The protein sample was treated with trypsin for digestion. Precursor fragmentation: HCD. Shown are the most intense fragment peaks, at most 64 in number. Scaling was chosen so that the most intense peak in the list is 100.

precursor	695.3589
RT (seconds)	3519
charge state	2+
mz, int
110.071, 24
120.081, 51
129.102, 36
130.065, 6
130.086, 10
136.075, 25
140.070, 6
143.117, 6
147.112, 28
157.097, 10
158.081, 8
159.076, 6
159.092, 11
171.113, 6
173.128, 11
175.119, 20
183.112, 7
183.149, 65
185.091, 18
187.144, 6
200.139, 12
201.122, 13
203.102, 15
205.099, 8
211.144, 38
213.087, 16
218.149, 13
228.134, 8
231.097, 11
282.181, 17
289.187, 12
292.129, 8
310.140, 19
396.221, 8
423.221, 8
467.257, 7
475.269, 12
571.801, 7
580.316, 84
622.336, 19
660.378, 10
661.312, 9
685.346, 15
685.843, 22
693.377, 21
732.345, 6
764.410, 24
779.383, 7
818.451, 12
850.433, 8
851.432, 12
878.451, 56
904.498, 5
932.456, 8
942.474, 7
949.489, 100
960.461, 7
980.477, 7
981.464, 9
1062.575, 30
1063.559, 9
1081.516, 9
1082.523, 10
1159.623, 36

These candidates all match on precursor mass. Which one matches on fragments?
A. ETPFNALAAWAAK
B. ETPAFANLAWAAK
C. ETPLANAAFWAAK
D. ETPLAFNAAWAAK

Option C, ETPLANAAFWAAK.

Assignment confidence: very high
Annotated peaks: imm(F) at 120.081; y1-H2O at 129.102; y1-NH3 at 130.086; y1 at 147.112; imm(W) at 159.092; internal-PL-CO at 183.149; y2-H2O at 200.139; y2-NH3 at 201.122; a2 at 203.102; internal-PL at 211.144; b2-H2O at 213.087; y2 at 218.149; b2 at 231.097; internal-PLA at 282.181; y3 at 289.187; b3-H2O at 310.140; internal-PLAN at 396.221; b4-H2O at 423.221; internal-PLANA at 467.257; y4 at 475.269; y11-NH3^2 at 571.801; y11^2 at 580.316; y5 at 622.336; y6 at 693.377; y7 at 764.410; y8 at 878.451; y9-NH3 at 932.456; y9 at 949.489; y10 at 1062.575; y11 at 1159.623